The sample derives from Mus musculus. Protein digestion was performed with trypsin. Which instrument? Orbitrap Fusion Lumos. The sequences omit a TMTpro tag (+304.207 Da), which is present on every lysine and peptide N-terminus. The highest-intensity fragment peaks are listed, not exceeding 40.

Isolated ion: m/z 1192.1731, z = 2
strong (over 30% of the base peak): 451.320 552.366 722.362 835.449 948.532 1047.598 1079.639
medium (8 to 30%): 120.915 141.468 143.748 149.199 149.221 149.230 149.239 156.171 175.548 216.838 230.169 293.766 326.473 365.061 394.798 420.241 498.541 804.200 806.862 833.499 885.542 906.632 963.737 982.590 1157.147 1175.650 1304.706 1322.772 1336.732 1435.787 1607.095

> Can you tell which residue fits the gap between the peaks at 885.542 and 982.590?
Delta = 97.048; match: proline (P) (residue mass 97.053).

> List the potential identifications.
* DSSGALIVQEPPSFVTK (confidence 99%)

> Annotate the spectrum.
b1 (420.241); y1 (451.320); y2 (552.366); b5 (722.362); b6 (835.449); y5 (885.542); b7 (948.532); y6 (982.590); b8 (1047.598); y7 (1079.639); b9 (1175.650); b10 (1304.706); y9 (1336.732)